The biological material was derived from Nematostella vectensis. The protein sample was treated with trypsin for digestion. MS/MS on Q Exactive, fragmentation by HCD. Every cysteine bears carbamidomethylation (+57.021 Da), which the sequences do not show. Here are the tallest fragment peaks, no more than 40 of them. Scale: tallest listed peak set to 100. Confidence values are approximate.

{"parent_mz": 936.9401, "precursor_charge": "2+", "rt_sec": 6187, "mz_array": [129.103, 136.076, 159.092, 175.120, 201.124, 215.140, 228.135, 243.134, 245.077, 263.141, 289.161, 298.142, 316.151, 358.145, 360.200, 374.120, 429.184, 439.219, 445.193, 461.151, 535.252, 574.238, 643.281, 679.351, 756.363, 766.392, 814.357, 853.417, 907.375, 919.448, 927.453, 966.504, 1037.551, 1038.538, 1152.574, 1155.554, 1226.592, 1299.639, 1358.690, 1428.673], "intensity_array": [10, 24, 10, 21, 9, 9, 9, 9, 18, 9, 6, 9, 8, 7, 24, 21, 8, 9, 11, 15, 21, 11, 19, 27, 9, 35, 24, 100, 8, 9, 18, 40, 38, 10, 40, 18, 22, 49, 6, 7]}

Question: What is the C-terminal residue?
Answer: Arginine, symbol R.

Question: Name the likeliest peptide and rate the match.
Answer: LSDEEFDALSSGYVNAR
Estimated probability: 99%

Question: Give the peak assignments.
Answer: 136.076: immonium Y, 175.120: y1, 201.124: b2, 245.077: int. DE, 263.141: int. YV, 298.142: b3-H2O, 316.151: b3, 360.200: y3, 374.120: int. DEE, 445.193: b4, 461.151: int. SDEE, 574.238: b5, 679.351: y6, 766.392: y7, 853.417: y8, 907.375: b8, 966.504: y9, 1037.551: y10, 1152.574: y11, 1299.639: y12, 1428.673: y13

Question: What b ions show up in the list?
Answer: b2, b3, b4, b5 and b8.

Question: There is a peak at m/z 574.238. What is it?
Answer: The ion b5 accounts for m/z 574.238: the first 5 residues (LSDEE), charge 1+.

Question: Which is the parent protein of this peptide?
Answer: EF-hand domain-containing protein (NEMVEDRAFT_v1g106088, A7S688), residues 116 to 132.

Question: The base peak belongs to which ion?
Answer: That's y8 at m/z 853.417, in other words the last 8 residues (SSGYVNAR), charge 1+.